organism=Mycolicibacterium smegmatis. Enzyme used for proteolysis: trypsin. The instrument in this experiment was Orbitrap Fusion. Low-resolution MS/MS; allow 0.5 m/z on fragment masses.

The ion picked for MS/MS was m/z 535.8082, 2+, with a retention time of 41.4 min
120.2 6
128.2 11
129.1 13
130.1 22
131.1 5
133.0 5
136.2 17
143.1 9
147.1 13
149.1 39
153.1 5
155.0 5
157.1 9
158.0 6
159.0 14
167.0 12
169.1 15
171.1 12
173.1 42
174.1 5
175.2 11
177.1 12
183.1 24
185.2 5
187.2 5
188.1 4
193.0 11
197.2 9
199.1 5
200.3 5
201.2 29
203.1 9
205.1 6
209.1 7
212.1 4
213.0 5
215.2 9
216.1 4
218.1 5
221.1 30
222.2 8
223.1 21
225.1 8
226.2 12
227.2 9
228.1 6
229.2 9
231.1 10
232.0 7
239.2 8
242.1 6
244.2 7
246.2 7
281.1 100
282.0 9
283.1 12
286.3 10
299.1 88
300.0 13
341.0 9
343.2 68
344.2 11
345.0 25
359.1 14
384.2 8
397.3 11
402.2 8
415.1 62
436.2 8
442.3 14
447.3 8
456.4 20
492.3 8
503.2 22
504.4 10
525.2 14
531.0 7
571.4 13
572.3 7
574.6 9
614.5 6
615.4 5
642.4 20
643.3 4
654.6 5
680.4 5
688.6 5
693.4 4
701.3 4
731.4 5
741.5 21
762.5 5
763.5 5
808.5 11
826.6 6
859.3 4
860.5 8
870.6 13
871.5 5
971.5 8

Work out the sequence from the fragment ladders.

With m/z 535.8082 and charge 2+, the precursor has a neutral mass of 1069.602 Da.

The y series goes from the C-terminus, and its starting value is water plus a proton (19.018):
y1 147.1: +128.1 = K/Q
y2 246.2: +99.1 = V
y3 343.2: +97.0 = P
y4 456.4: +113.2 = L/I
y5 571.4: +115.0 = D
y6 642.4: +71.0 = A
y7 741.5: +99.1 = V
y8 870.6: +129.1 = E
y9 971.5: +100.9 = T
Between the last y ion and the whole peptide (MH+): 99.1 = V

With a calculated mass of 1069.602 Da, VTEVADIPVK is the matched peptide. Caveat: nothing in these steps tells L from I or K from Q.

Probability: 0.99
Assignments: y1 = 147.1; y2 = 246.2; y3 = 343.2; y4 = 456.4; y5 = 571.4; y5^2+ = 286.3; y6 = 642.4; y7 = 741.5; y8 = 870.6; y9 = 971.5; b2 = 201.2; y1-18 = 129.1; y2-17 = 229.2; b2-18 = 183.1; a2 = 173.1; y5 isotope = 572.3; y6 isotope = 643.3; y8 isotope = 871.5